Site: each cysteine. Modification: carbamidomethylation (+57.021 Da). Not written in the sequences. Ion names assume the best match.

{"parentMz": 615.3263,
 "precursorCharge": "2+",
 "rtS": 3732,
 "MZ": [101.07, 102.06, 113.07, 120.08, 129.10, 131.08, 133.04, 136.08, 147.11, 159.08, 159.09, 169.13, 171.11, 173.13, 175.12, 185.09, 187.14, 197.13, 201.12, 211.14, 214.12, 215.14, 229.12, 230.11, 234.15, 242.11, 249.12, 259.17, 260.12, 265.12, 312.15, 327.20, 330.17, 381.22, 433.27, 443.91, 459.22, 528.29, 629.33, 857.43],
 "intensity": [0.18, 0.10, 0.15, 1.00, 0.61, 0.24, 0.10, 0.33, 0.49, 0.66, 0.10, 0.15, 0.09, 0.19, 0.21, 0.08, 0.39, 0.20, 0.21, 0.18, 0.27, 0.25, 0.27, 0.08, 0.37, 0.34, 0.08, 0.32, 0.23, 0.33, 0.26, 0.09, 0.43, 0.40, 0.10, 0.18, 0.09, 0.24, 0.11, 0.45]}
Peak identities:
- y1, 147.11
- y2, 234.15
- y3, 381.22
- y4, 528.29
- y5, 629.33
- y7, 857.43
- b2, 159.08
- b3, 260.12
- y1-H2O, 129.10
- b3-H2O, 242.11
- a2, 131.08
- internal TI-CO, 187.14
- internal TI-H2O, 197.13
- internal ID-CO, 201.12
- internal TI, 215.14
- internal ID, 229.12
- internal TF, 249.12
- internal TID-H2O, 312.15
- internal TID, 330.17
- immonium F, 120.08
Likeliest peptide: TGTIDLTFFSK
Posterior probability: 99%
Mods: none
Theoretical neutral mass: 1228.6340 Da
Precursor mass error: +3.3 ppm
Cleavages seen: 8 of 10
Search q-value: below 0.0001
Source protein: DNA polymerase III subunit alpha (HMPREF9195_01321, A0AA87NQH3)
Protein positions: 1011-1021

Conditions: Conditions of this sample: material: cell pellet. enzyme=trypsin. Instrument = Q Exactive.